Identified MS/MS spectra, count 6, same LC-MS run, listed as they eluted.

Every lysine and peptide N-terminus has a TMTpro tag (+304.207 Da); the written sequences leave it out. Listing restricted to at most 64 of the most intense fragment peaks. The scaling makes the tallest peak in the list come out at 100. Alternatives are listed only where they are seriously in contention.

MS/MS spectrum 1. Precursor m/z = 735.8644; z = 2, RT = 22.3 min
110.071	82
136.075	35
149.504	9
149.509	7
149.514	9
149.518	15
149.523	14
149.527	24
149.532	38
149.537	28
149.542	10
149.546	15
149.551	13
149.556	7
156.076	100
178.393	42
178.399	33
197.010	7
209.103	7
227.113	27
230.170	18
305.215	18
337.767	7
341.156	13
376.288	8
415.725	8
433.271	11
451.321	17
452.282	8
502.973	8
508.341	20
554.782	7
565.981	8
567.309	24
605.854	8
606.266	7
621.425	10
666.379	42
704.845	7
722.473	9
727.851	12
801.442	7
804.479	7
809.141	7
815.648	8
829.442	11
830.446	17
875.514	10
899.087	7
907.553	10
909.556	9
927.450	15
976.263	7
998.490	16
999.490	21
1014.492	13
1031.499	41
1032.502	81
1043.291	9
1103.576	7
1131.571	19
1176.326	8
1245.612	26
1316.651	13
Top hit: FDVYSDVNAH
Reliability: 99%
Mods: only the fixed ones
From protein: Omega-amidase NIT3 (NIT3, P49954)
Residues: 282-291
Protein's organism: Saccharomyces cerevisiae
Precursor neutral mass: 1469.714 Da
Fragment annotation: y1 (156.076); y2 (227.113); y3 (341.156); b1 (452.282); b2 (567.309); b3 (666.379); b4 (829.442); b6 (1031.499); y2-H2O (209.103); a4 (801.442); imm. H (110.071); imm. Y (136.075); whole tag (305.215)

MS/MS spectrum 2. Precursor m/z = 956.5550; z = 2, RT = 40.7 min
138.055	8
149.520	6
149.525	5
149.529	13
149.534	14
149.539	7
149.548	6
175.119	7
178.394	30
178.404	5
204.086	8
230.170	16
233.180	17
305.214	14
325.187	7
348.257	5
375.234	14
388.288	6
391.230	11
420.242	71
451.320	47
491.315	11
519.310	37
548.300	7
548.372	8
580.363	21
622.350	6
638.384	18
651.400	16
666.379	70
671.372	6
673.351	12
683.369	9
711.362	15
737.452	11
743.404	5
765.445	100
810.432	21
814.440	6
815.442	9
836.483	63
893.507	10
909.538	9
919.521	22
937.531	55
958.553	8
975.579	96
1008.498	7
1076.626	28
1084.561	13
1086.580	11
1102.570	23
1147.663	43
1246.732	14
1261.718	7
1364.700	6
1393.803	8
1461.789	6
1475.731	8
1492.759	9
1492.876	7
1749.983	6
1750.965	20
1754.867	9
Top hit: DVFVATPINAEK
Reliability: 99%
Mods: only the fixed ones
From protein: Carboxypeptidase S (CPS1, P27614)
Residues: 279-290
Protein's organism: Saccharomyces cerevisiae
Precursor neutral mass: 1911.095 Da
Fragment annotation: y1 (451.320); y2 (580.363); y3 (651.400); y6 (975.579); y7 (1076.626); y9 (1246.732); y10 (1393.803); y11 (1492.876); b1 (420.242); b2 (519.310); b3 (666.379); b4 (765.445); b5 (836.483); b6 (937.531); b8 (1147.663); b9 (1261.718); b11 (1461.789); y6-NH3 (958.553); b6-H2O (919.521); a2 (491.315); a3 (638.384); a4 (737.452); a6 (909.538); internal PIN (325.187); whole tag (305.214)

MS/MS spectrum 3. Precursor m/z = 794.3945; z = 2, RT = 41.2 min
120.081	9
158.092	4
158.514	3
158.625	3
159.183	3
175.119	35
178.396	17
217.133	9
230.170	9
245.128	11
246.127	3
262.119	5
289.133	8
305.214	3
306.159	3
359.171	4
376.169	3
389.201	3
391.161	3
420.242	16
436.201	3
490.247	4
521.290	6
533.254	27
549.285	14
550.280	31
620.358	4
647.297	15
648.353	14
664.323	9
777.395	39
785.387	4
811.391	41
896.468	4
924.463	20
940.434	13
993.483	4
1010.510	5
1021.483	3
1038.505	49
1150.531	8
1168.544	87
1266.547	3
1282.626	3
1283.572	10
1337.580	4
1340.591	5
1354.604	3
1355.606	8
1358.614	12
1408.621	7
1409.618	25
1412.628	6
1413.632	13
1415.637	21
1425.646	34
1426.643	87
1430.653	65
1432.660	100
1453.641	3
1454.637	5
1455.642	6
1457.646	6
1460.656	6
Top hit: DEVEFNPFMR
Reliability: 99%
Mods: only the fixed ones
From protein: Hydroxyacylglutathione hydrolase, cytoplasmic isozyme (GLO2, Q05584)
Residues: 232-241
Protein's organism: Saccharomyces cerevisiae
Precursor neutral mass: 1586.774 Da
Fragment annotation: y1 (175.119); y2 (306.159); y4 (550.280); y5 (664.323); y6 (811.391); y7 (940.434); y9 (1168.544); b1 (420.242); b2 (549.285); b3 (648.353); b4 (777.395); b5 (924.463); b6 (1038.505); b8 (1282.626); y1-NH3 (158.092); y2-NH3 (289.133); y3-NH3 (436.201); y4-NH3 (533.254); y5-NH3 (647.297); y9-H2O (1150.531); b6-NH3 (1021.483); a2 (521.290); a3 (620.358); a5 (896.468); a6 (1010.510); precursor-H2O++ (785.387); internal PF-CO (217.133); internal PF (245.128); internal FN (262.119); internal FNP (359.171); internal PFM (376.169); internal EFN (391.161); imm. F (120.081); whole tag (305.214)

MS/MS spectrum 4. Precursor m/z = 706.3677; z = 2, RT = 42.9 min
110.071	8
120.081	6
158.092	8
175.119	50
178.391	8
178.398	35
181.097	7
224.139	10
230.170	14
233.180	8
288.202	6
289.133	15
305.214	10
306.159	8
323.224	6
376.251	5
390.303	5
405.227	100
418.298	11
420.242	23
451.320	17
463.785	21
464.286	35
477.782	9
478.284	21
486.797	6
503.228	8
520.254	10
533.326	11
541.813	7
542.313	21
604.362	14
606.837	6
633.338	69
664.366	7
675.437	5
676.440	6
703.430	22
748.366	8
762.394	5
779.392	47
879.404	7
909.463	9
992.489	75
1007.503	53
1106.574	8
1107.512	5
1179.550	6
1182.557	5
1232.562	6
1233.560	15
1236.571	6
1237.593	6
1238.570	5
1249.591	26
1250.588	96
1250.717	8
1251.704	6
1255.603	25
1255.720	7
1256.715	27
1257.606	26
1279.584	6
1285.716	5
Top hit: DIMDIDVMR
Reliability: 99%
Mods: only the fixed ones
From protein: Actin patches distal protein 1 (APD1, P38281)
Residues: 136-144
Protein's organism: Saccharomyces cerevisiae
Precursor neutral mass: 1410.721 Da
Fragment annotation: y1 (175.119); y2 (306.159); y3 (405.227); y4 (520.254); y5 (633.338); y6 (748.366); y7 (879.404); y8 (992.489); b1 (420.242); b2 (533.326); b3 (664.366); b4 (779.392); b6 (1007.503); b7 (1106.574); y1-NH3 (158.092); y2-NH3 (289.133); y4-NH3 (503.228); whole tag (305.214)

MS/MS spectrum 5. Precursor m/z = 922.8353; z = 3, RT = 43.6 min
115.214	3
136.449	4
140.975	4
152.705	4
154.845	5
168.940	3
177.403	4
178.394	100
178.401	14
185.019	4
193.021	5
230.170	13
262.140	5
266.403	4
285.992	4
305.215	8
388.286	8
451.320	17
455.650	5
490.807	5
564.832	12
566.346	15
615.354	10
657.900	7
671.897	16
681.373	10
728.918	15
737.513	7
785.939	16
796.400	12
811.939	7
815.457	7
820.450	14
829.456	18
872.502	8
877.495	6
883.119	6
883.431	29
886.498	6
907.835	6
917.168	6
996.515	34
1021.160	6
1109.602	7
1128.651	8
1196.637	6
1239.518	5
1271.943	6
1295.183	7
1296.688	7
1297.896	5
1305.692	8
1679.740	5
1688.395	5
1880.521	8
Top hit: KFEDTLNNSLLSDDDK
Reliability: 99%
Mods: only the fixed ones
From protein: MICOS complex subunit MIC19 (MIC19, P43594)
Residues: 70-85
Protein's organism: Saccharomyces cerevisiae
Precursor neutral mass: 2765.484 Da
Fragment annotation: y1 (451.320); y2 (566.346); y3 (681.373); y4 (796.400); y5 (883.431); y6 (996.515); y7 (1109.602); y8 (1196.637); b1 (737.513); b4 (1128.651); b4++ (564.832); b5++ (615.354); b6++ (671.897); b7++ (728.918); b8++ (785.939); b9++ (829.456); b9-H2O++ (820.450); precursor-NH3+++ (917.168); whole tag (305.215)

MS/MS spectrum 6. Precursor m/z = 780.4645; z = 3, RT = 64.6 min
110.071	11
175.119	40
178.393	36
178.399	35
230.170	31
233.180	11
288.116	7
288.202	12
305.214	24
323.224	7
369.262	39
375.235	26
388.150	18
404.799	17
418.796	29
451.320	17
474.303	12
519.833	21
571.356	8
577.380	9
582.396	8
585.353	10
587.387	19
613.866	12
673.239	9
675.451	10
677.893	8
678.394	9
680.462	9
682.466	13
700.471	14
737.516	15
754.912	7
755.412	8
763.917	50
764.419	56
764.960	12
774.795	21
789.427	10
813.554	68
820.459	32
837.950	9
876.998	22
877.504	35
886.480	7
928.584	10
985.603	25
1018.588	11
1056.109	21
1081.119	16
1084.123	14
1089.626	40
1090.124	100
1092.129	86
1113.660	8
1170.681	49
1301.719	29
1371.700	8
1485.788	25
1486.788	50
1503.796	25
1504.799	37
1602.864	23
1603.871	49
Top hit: KVW(ox)MGQGDIILVSLR
Reliability: 90%
Next best: KVWM(ox)GQGDIILVSLR, 10%
Mods: oxidation on W3
From protein: Eukaryotic translation initiation factor 1A (TIF11, P38912)
Residues: 68-82
Protein's organism: Saccharomyces cerevisiae
Precursor neutral mass: 2338.372 Da
Fragment annotation, taking the likeliest candidate: y1 (175.119); y2 (288.202); y3 (375.235); y4 (474.303); y5 (587.387); y6 (700.471); y7 (813.554); y8 (928.584); y9 (985.603); y10 (1113.660); y11 (1170.681); y12 (1301.719); y13 (1503.796); y14 (1602.864); b1 (737.516); b1++ (369.262); b2++ (418.796); b3++ (519.833); b4++ (585.353); b5++ (613.866); b6++ (677.893); b8++ (763.917); b9++ (820.459); b10++ (876.998); y6-H2O (682.466); y13-H2O (1485.788); b8-H2O++ (754.912); whole tag (305.214); b6++ 13C (678.394); b8-H2O++ 13C (755.412); b8++ 13C (764.419); b10++ 13C (877.504); y13 13C (1504.799)

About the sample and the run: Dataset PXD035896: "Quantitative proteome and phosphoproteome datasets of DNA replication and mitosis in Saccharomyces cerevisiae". Organism of origin: Saccharomyces cerevisiae. The study profiles proteome and phosphoproteome changes during S-phase progression and mitotic arrest in budding yeast. Triplicate cultures were synchronized in G1 with alpha factor and released into fresh medium (harvested at 30 and 40 min, early and late S-phase) or into nocodazole (harvested at 90 min, mitotic arrest). Samples were multiplexed with TMT isobaric tags. Cells harvested by centrifugation, rinsed with 20% TCA, digested, TMT-labelled and multiplexed; proteome and phosphopeptide-enriched fractions analysed on Orbitrap Fusion Lumos and Orbitrap Eclipse. The sample: strain: W303; material: cells; genotype: wild type; medium: YEPD (yeast extract, peptone, glucose); method: TMT isobaric labelling. The sample was digested using trypsin. The spectra were recorded with HCD fragmentation.